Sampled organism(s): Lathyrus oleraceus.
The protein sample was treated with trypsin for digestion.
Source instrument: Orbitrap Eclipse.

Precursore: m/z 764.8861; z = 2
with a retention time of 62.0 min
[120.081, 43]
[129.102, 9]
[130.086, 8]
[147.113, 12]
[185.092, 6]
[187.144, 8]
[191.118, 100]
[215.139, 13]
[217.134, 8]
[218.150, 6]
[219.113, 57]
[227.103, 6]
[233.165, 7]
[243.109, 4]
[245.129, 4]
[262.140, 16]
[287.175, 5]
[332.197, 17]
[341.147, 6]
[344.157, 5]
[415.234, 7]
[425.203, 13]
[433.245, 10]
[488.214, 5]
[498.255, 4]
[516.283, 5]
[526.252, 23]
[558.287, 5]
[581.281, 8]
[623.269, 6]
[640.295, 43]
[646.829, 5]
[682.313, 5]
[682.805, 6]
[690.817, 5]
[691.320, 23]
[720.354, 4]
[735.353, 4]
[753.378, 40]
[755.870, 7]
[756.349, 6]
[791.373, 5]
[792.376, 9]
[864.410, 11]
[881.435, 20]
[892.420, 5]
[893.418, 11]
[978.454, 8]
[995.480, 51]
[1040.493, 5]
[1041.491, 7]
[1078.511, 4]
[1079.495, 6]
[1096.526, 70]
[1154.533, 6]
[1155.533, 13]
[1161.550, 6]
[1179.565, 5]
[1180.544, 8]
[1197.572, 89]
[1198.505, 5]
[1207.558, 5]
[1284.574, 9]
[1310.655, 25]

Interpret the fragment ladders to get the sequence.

Precursor record: m/z 764.8861 | charge 2+ | neutral mass 1527.758 Da.

y fragments, read from the C-terminus, starting with one water and one proton (19.018):
y1 147.113: +128.095 = K
y2 262.140: +115.027 = D
y3 425.203: +163.063 = Y
y4 526.252: +101.049 = T
y5 640.295: +114.043 = N
y6 753.378: +113.083 = L/I
y7 881.435: +128.057 = Q
y8 995.480: +114.045 = N
y9 1096.526: +101.046 = T
y10 1197.572: +101.046 = T
y11 1310.655: +113.083 = L/I
Beyond the last y ion, up to the whole peptide (MH+): 218.11 = a gap that may be A + F (this step gives no order)

b ladder as read from the N-terminus, with a proton (1.007) as the base:
b2 219.113: +218.106 = a gap that may be A + F (this step gives no order)
b3 332.197: +113.084 = L/I
b4 433.245: +101.048 = T

The steps fix {218.106}LTTNQLNTYDK, where a mass stands for residues that they leave open. Read L as L or I.

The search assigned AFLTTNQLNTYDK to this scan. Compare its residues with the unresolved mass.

AF accounts for the 218.106 gap (calc. 218.106).
Total: 1527.757 Da calculated, 1527.758 Da from the precursor.

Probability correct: 99%
Fragment assignments: {"147.113": "y1", "262.140": "y2", "425.203": "y3", "526.252": "y4", "640.295": "y5", "753.378": "y6", "881.435": "y7", "995.480": "y8", "1096.526": "y9", "1197.572": "y10", "1310.655": "y11", "219.113": "b2", "332.197": "b3", "433.245": "b4", "129.102": "y1-H2O", "130.086": "y1-NH3", "623.269": "y5-NH3", "864.410": "y7-NH3", "978.454": "y8-NH3", "1078.511": "y9-H2O", "1079.495": "y9-NH3", "1179.565": "y10-H2O", "1180.544": "y10-NH3", "646.829": "y11-H2O++", "415.234": "b4-H2O", "516.283": "b5-H2O", "191.118": "a2", "187.144": "int LT-CO", "215.139": "int LT", "243.109": "int NQ", "344.157": "int TNQ", "120.081": "imm F"}